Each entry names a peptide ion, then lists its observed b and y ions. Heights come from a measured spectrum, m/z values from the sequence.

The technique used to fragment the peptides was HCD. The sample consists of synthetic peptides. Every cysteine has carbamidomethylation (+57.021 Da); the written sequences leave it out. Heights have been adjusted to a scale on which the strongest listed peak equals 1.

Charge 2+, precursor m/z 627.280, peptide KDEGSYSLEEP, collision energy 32
116.071 : 1.00 y1
244.129 : 0.04 b2
245.113 : 0.04 y2
373.172 : 0.03 b3
384.164 : 0.02 b7(2+)
430.193 : 0.01 b4
517.225 : 0.03 b5
680.289 : 0.07 b6
767.321 : 0.13 b7
880.405 : 0.16 b8
1009.447 : 0.17 b9
1010.431 : 0.07 y9
1138.490 : 0.15 b10

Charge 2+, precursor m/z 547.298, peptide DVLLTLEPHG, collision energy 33
213.098 : 0.16 y2
215.103 : 0.78 b2
310.151 : 1.00 y3
327.166 : 0.02 y6(2+)
328.187 : 0.56 b3
383.708 : 0.02 y7(2+)
439.194 : 0.13 y4
441.271 : 0.06 b4
542.318 : 0.04 b5
552.278 : 0.17 y5
653.325 : 0.69 y6
766.409 : 0.37 y7
879.493 : 0.19 y8

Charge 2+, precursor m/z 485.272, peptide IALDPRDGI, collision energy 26
132.102 : 0.03 y1
185.128 : 0.41 b2
189.123 : 0.01 y2
279.156 : 0.02 y5(2+)
298.213 : 0.04 b3
304.150 : 0.01 y3
336.669 : 0.01 y6(2+)
391.214 : 0.01 b7(2+)
393.211 : 0.05 y7(2+)
413.239 : 0.07 b4
428.730 : 0.02 y8(2+)
460.251 : 0.01 y4
557.304 : 1.00 y5
672.331 : 0.15 y6
781.420 : 0.01 b7
785.415 : 0.36 y7
838.442 : 0.01 b8
856.452 : 0.24 y8

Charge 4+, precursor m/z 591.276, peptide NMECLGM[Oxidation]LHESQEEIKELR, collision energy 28
246.091 : 0.34 b2
288.203 : 0.18 y2
329.716 : 0.11 y5(2+)
375.133 : 0.18 b3
394.237 : 0.04 y6(2+)
417.246 : 0.08 y3
466.572 : 0.02 y11(3+)
504.267 : 0.02 y12(3+)
545.341 : 0.13 y4
553.279 : 0.05 y13(3+)
566.304 : 0.08 y9(2+)
572.286 : 0.65 y14(3+)
609.980 : 0.42 y15(3+)
630.825 : 0.12 y10(2+)
658.425 : 0.07 y5
663.324 : 1.00 y16(3+)
699.355 : 0.30 y11(2+)
706.338 : 0.76 y17(3+)
750.018 : 0.07 y18(3+)
755.897 : 0.17 y12(2+)
787.467 : 0.07 y6
829.414 : 0.03 y13(2+)
857.925 : 0.52 y14(2+)
914.467 : 0.29 y15(2+)
916.510 : 0.05 y7
1131.600 : 0.02 y9
1260.643 : 0.02 y10

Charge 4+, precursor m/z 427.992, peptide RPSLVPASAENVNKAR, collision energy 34
175.119 : 0.10 y1
187.629 : 0.01 y3(2+)
244.651 : 0.01 y4(2+)
246.156 : 0.09 y2
254.161 : 0.03 b2
277.176 : 0.01 b5(2+)
294.185 : 0.02 y5(2+)
325.703 : 0.01 b6(2+)
341.193 : 0.15 b3
351.206 : 0.04 y6(2+)
374.251 : 0.08 y3
386.207 : 0.12 y11(3+)
415.728 : 0.06 y7(2+)
451.246 : 0.09 y8(2+)
454.277 : 1.00 b4
488.294 : 0.26 y4
494.762 : 0.26 y9(2+)
530.281 : 0.20 y10(2+)
553.346 : 0.39 b5
578.807 : 0.21 y11(2+)
587.362 : 0.09 y5
701.405 : 0.15 y6
721.436 : 0.01 b7
830.448 : 0.12 y7
901.485 : 0.08 y8
988.517 : 0.15 y9
1059.554 : 0.09 y10

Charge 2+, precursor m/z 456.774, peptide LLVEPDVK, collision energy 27
147.113 : 0.02 y1
227.175 : 0.36 b2
246.181 : 0.17 y2
326.244 : 0.03 b3
343.690 : 0.02 y6(2+)
361.208 : 0.01 y3
400.232 : 0.02 y7(2+)
455.286 : 0.02 b4
458.261 : 0.44 y4
587.304 : 0.17 y5
667.366 : 0.01 b6
686.372 : 1.00 y6
799.456 : 0.17 y7

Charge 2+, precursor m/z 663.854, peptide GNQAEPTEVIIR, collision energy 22
172.072 : 0.04 b2
175.119 : 0.03 y1
288.203 : 0.03 y2
300.130 : 0.15 b3
371.167 : 0.18 b4
401.287 : 0.05 y3
414.253 : 0.03 y7(2+)
478.774 : 0.01 y8(2+)
500.210 : 0.31 b5
500.355 : 0.03 y4
578.322 : 0.13 y10(2+)
597.263 : 0.01 b6
629.398 : 0.01 y5
635.344 : 0.01 y11(2+)
730.446 : 0.01 y6
827.499 : 1.00 y7
926.421 : 0.01 b9
956.541 : 0.30 y8
1027.578 : 0.23 y9
1039.505 : 0.01 b10
1152.589 : 0.01 b11
1155.637 : 0.01 y10

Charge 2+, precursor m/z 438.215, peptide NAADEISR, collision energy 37
175.119 : 0.47 y1
186.087 : 0.42 b2
257.124 : 0.06 b3
262.151 : 0.35 y2
375.235 : 0.50 y3
504.278 : 0.80 y4
619.305 : 0.75 y5
690.342 : 1.00 y6
761.379 : 0.18 y7

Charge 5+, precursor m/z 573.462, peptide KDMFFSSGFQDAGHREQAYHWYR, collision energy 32
175.119 : 0.41 y1
244.129 : 0.30 b2
331.164 : 0.24 y4(2+)
335.157 : 0.04 b5(2+)
338.182 : 0.12 y2
375.170 : 0.23 b3
378.673 : 0.07 b6(2+)
412.696 : 0.07 y5(2+)
448.214 : 0.02 y6(2+)
450.700 : 0.10 b8(2+)
482.566 : 0.06 y10(3+)
501.573 : 0.15 y11(3+)
512.243 : 0.03 y7(2+)
522.238 : 1.00 b4
524.262 : 0.40 y3
525.252 : 0.59 y12(3+)
563.594 : 0.72 y13(3+)
606.280 : 0.44 y14(3+)
654.815 : 0.19 y9(2+)
655.303 : 0.48 y15(3+)
661.320 : 0.25 y4
669.307 : 0.45 b5
674.310 : 0.52 y16(3+)
703.321 : 0.32 y17(3+)
723.345 : 0.18 y10(2+)
732.332 : 0.19 y18(3+)
751.855 : 0.43 y11(2+)
756.339 : 0.10 b6
787.374 : 0.63 y12(2+)
824.384 : 0.09 y5
844.887 : 0.69 y13(2+)
895.421 : 0.05 y6
900.392 : 0.32 b8
908.917 : 0.39 y14(2+)
982.451 : 0.05 y15(2+)
1010.962 : 0.06 y16(2+)
1023.480 : 0.03 y7
1152.522 : 0.02 y8

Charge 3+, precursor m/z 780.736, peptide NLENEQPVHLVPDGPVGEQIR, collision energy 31
175.119 : 0.10 y1
228.134 : 0.22 b2
288.203 : 0.02 y2
357.177 : 0.10 b3
399.727 : 0.03 y7(2+)
416.262 : 0.03 y3
531.254 : 0.05 b9(2+)
534.278 : 0.12 y10(2+)
545.304 : 0.02 y4
600.262 : 0.04 b5
602.326 : 0.13 y5
701.394 : 0.03 y6
708.883 : 0.04 y13(2+)
798.447 : 0.09 y7
806.944 : 0.06 y15(2+)
855.468 : 0.61 y8
935.495 : 0.03 y17(2+)
970.495 : 0.09 y9
992.516 : 0.11 y18(2+)
1057.037 : 0.14 y19(2+)
1061.501 : 0.04 b9
1067.548 : 1.00 y10
1166.616 : 0.18 y11
1174.585 : 0.04 b10
1273.654 : 0.06 b11
1279.700 : 0.10 y12
1416.759 : 0.07 y13
1612.881 : 0.04 y15

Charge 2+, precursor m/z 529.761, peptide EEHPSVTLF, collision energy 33
166.086 : 1.00 y1
259.092 : 0.01 b2
279.170 : 0.13 y2
390.680 : 0.01 b7(2+)
396.151 : 0.39 b3
493.204 : 0.01 b4
580.236 : 0.06 b5
679.305 : 0.15 b6
780.352 : 0.30 b7
893.436 : 0.11 b8